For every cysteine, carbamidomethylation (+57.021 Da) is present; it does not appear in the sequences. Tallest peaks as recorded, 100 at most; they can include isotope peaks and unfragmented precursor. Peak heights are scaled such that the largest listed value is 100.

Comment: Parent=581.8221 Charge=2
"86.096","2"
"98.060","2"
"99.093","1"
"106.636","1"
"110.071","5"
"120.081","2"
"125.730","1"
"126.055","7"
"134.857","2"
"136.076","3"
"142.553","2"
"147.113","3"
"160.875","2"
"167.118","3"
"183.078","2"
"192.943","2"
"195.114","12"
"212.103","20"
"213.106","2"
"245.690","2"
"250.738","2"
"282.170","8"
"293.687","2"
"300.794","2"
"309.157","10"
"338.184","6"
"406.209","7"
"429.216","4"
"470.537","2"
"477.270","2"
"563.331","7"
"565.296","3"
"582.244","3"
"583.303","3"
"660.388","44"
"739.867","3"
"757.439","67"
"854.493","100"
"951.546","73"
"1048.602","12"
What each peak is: 563.331 -> y5, 660.388 -> y6, 757.439 -> y7, 854.493 -> y8, 951.546 -> y9, 1048.602 -> y10, 212.103 -> b3, 309.157 -> b4, 406.209 -> b5, 167.118 -> int PP-CO, 195.114 -> int PP, 213.106 -> b3 isotope
Putative IDs:
* GGPPPPPPPPPR | very strong
Error: +0.1 ppm; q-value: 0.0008; Protein match: Protein ENL (MLLT1, Q03111); Taxon: Homo sapiens; Precursor neutral mass: 1161.630 Da; Order taken from the database: P8-R12

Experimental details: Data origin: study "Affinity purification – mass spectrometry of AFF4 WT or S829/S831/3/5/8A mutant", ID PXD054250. The sample was sourced from Homo sapiens. Conditions of this sample: strain: HEK293T; material: cells; treatment: insulin; dose: 100 nM; time: 30 min; extract: anti-FLAG immunoprecipitation. Digestion protease: trypsin. Spectrometer: Orbitrap Fusion Lumos. Fragments with a clear isotope pattern were recalculated as singly charged ions.